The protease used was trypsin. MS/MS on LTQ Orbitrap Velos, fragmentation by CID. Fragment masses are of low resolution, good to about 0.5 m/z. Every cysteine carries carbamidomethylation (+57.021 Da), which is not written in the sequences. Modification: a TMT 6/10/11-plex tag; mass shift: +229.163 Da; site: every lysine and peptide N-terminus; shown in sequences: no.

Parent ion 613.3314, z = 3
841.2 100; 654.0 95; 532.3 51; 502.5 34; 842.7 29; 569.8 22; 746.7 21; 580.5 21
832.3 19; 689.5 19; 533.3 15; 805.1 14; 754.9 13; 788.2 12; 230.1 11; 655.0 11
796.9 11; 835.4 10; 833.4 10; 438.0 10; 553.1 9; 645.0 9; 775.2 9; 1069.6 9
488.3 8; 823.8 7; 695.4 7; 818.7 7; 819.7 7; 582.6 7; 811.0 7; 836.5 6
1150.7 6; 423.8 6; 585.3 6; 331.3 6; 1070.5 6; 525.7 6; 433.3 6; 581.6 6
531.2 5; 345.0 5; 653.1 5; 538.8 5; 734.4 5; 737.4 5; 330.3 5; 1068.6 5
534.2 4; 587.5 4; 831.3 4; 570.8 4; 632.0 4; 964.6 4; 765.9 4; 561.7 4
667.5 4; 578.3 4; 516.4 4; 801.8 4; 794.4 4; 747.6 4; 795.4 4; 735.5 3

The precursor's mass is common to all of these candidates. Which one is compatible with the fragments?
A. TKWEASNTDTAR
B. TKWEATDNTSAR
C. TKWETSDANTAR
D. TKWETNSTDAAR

Option: C; peptide: TKWETSDANTAR.

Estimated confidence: 0.99
Ion assignments: b7++ 654.0, y5 532.3, b4++ 502.5, b9++ 746.7, b11++ 832.3, b8++ 689.5, y5 13C 533.3, y11++ 754.9, b10-H2O++ 788.2, b10++ 796.9, y8 835.4, b3++ 438.0, b5++ 553.1, b7-H2O++ 645.0, y8 13C 836.5, y10 1150.7, b1 331.3, y7 734.4, y9 964.6